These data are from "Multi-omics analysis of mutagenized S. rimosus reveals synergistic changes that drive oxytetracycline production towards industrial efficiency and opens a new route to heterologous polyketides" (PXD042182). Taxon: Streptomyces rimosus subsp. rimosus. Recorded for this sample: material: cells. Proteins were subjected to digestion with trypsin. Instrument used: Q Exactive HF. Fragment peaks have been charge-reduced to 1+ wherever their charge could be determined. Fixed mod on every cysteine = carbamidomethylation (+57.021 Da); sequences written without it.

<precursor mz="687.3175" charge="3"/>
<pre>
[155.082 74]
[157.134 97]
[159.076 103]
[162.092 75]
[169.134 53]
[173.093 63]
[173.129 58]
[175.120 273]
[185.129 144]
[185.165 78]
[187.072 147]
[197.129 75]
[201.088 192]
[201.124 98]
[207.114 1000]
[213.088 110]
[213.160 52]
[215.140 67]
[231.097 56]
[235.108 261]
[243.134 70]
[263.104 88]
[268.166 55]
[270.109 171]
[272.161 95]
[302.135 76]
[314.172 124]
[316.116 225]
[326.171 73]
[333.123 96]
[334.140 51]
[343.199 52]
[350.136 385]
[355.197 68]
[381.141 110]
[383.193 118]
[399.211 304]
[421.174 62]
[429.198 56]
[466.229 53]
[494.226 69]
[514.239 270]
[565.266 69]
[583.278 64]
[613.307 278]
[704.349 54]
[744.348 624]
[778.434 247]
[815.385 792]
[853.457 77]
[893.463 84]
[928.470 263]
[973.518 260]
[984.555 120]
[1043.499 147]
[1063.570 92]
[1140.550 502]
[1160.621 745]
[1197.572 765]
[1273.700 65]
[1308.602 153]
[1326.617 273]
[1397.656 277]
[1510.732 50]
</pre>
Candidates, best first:
#1 SFDAELAEGPDLAMVDSHR (very strong, 99%)
Formula: C87H134N24O32S; Theoretical neutral mass: 2058.9317 Da; Error: -0.5 ppm; Intensity explained: 74%; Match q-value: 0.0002; Source protein: Isocitrate dehydrogenase [NADP] (icd2, A0ABY3ZAJ5); Species: Streptomyces rimosus; Precursor neutral mass: 2058.931 Da; Stretches of unproven order: S1-F2, S17-H18
Matched peaks: internal GP (155.082), internal LA-CO (157.134), internal DA-CO (159.076), internal AE-CO (173.093), y1 (175.120), internal LA (185.129), internal DA (187.072), internal AE (201.088), a2 (207.114), internal PD (213.088), internal EL-CO (215.140), b2 (235.108), internal EL (243.134), internal FD (263.104), internal GPD (270.109), internal VDS (302.135), internal AEL (314.172), internal DAE (316.116), internal PDL (326.171), internal FDA (334.140), b3 (350.136), internal GPDL (383.193), y3 (399.211), b4 (421.174), internal DAEL (429.198), y4 (514.239), y5 (613.307), y6 (744.348), y7 (815.385), y8 (928.470), y9 (1043.499), y10 (1140.550), y11 (1197.572), y12-H2O (1308.602), y12 (1326.617), y13 (1397.656), y14 (1510.732)